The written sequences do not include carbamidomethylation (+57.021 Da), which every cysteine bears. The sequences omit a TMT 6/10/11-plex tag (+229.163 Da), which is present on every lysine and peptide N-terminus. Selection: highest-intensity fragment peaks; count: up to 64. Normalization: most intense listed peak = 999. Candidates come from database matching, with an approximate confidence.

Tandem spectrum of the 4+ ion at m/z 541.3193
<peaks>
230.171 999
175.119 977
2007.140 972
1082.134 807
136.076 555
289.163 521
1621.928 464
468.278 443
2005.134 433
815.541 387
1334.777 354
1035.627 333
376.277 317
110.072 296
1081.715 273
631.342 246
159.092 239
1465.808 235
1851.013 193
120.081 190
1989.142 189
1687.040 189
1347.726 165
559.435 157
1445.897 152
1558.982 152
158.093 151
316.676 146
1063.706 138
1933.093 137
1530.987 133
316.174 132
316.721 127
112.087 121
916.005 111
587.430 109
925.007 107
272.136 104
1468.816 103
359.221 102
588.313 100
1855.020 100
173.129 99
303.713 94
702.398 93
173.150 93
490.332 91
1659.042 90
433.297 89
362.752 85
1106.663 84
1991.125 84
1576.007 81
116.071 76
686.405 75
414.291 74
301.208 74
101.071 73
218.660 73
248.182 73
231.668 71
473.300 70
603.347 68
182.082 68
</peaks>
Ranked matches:
#1 KLDEKGSLQWDR (secure)
Formula: C88[13C]12H163N22[15N]3O27; Calculated mass: 2161.2464 Da; Mass error: +0.8 ppm; Cleavages seen: 6 of 11; Neutral mass: 2161.248 Da; Residues whose order the peaks leave open: L2-D3, E4-S7, W10-D11
What each peak is:
<peaks>
230.171 999 <whole tag>
175.119 977 <y(1)>
2007.140 972 <unknown>
1082.134 807 <unknown>
136.076 555 <unknown>
289.163 521 <unknown>
1621.928 464 <unknown>
468.278 443 <unknown>
2005.134 433 <unknown>
815.541 387 <b(3)>
1334.777 354 <unknown>
1035.627 333 <unknown>
376.277 317 <unknown>
110.072 296 <unknown>
1081.715 273 <unknown>
631.342 246 <unknown>
159.092 239 <W immonium>
1465.808 235 <unknown>
1851.013 193 <unknown>
120.081 190 <unknown>
1989.142 189 <unknown>
1687.040 189 <b(9)>
1347.726 165 <y(9)>
559.435 157 <a(1)>
1445.897 152 <b(7)>
1558.982 152 <b(8)>
158.093 151 <y(1)-NH3>
316.676 146 <unknown>
1063.706 138 <unknown>
1933.093 137 <unknown>
1530.987 133 <a(8)>
316.174 132 <unknown>
316.721 127 <unknown>
112.087 121 <R-NH3 immonium>
916.005 111 <unknown>
587.430 109 <b(1)>
925.007 107 <unknown>
272.136 104 <y(2)-H2O>
1468.816 103 <unknown>
359.221 102 <unknown>
588.313 100 <unknown>
1855.020 100 <unknown>
173.129 99 <unknown>
303.713 94 <unknown>
702.398 93 <unknown>
173.150 93 <unknown>
490.332 91 <unknown>
1659.042 90 <a(9)>
433.297 89 <unknown>
362.752 85 <unknown>
1106.663 84 <unknown>
1991.125 84 <unknown>
1576.007 81 <unknown>
116.071 76 <unknown>
686.405 75 <unknown>
414.291 74 <unknown>
301.208 74 <unknown>
101.071 73 <Q immonium>
218.660 73 <unknown>
248.182 73 <unknown>
231.668 71 <unknown>
473.300 70 <unknown>
603.347 68 <unknown>
182.082 68 <unknown>
</peaks>

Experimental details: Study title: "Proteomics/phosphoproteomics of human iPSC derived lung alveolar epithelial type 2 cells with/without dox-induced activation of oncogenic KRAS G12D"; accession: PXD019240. The sample material stems from Homo sapiens. Sample details: strain: iPSC line with NKX2-1 GFP and SFTPC tdTomato reporters; material: iPSC-derived alveolar epithelial type 2 cells; genotype: doxycycline-inducible KRAS G12D in AAVS1; extract: whole proteome; tmt mix: doxycycline vs vehicle. Protease: trypsin. Instrument = Q Exactive HF-X. The software merged each recognised isotope cluster into one peak at charge 1.